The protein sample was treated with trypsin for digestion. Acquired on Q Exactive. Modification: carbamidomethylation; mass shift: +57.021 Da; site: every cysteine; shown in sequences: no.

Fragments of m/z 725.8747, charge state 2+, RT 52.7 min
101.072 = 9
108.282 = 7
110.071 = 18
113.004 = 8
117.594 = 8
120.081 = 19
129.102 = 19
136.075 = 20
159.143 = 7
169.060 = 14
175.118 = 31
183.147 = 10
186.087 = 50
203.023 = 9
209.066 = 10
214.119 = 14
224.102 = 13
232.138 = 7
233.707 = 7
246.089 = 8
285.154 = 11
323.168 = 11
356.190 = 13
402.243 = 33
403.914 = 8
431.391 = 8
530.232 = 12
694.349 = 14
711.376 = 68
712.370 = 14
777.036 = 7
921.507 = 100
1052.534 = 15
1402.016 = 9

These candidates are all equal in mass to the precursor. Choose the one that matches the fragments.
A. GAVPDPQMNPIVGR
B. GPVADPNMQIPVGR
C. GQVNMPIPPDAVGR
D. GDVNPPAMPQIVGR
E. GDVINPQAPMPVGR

Chosen: C (GQVNMPIPPDAVGR).

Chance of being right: 99%
Peak labels:
mz,ion
169.060,b(2)-NH3
175.118,y(1)
186.087,b(2)
214.119,internal-VN
232.138,y(2)
246.089,internal-NM
285.154,b(3)
356.190,y(7)^2
402.243,y(4)
530.232,b(5)
694.349,y(7)-NH3
711.376,y(7)
921.507,y(9)
1052.534,y(10)